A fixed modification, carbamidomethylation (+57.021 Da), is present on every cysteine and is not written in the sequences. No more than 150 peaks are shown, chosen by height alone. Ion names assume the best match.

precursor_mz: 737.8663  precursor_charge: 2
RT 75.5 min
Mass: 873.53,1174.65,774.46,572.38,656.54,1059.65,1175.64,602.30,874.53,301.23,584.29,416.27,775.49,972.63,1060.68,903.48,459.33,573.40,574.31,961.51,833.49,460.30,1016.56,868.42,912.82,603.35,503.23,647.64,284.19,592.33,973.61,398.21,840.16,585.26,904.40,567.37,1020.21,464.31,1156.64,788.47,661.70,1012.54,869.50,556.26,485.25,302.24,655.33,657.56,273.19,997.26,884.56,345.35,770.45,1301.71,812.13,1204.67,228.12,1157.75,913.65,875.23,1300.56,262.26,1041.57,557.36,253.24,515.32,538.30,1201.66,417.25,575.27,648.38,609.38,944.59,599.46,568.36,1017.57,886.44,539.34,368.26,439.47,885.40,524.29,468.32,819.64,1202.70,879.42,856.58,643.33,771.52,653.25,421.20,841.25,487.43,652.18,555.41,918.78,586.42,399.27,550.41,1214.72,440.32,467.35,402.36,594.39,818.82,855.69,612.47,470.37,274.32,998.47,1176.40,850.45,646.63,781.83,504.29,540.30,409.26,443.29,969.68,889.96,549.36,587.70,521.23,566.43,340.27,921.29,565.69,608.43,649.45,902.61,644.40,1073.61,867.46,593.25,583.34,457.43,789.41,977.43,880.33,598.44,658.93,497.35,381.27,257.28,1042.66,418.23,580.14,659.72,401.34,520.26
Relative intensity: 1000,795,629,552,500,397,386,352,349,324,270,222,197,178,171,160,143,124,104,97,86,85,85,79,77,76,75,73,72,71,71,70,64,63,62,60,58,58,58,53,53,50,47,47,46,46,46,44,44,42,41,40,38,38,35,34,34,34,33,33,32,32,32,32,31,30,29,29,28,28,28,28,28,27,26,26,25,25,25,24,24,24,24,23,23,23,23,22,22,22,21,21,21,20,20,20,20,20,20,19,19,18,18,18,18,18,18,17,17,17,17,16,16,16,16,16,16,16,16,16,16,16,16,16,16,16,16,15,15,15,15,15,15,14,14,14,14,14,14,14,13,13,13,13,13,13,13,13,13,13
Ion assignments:
y(4)	459.33
y(5)	572.38
y(7)	774.46
y(8)	873.53
y(9)	972.63
y(10)	1059.65
y(11)	1174.65
y(12)(2+)	656.54
b(2)	301.23
b(3)	416.27
b(4)	503.23
b(5)	602.30
b(7)	788.47
b(8)	903.48
b(9)	1016.56
b(11)	1201.66
y(5)-NH3	555.41
y(8)-NH3	856.58
y(10)-H2O	1041.57
y(11)-H2O	1156.64
b(3)-H2O	398.21
b(4)-H2O	485.25
b(5)-H2O	584.29
b(7)-H2O	770.45
a(2)	273.19
b(3)-H2O M+1	399.27
b(3) M+1	417.25
b(4) M+1	504.29
y(5) M+1	573.40
b(5)-H2O M+1	585.26
b(5) M+1	603.35
b(7)-H2O M+1	771.52
y(7) M+1	775.49
b(7) M+1	789.41
y(8) M+1	874.53
b(8) M+1	904.40
y(9) M+1	973.61
b(9) M+1	1017.57
y(10) M+1	1060.68
y(11)-H2O M+1	1157.75
y(11) M+1	1175.64
b(11) M+1	1202.70
Best match: YHDSVVSDLGQVR 99%
Modified residues: none | Formula: C63H99N19O22 | Calculated mass: 1473.7212 Da | Precursor error: -2.1 ppm | Bonds covered: 10 of 12 | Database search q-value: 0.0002 | Protein: Lipid-A-disaccharide synthase (lpxB, Q6MMX5) | Position in protein: 349-361

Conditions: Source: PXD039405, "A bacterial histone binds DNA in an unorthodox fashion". Experimental condition: organism: Bdellovibrio bacteriovorus; material: cells; extract: sucrose gradient top fraction (soluble cytosolic proteins); method: LTQ Orbitrap Velos, CID, 120 min stepped gradient. Enzyme used for proteolysis: trypsin. Fragmentation | CID. Fragment m/z values are accurate only to about 0.5.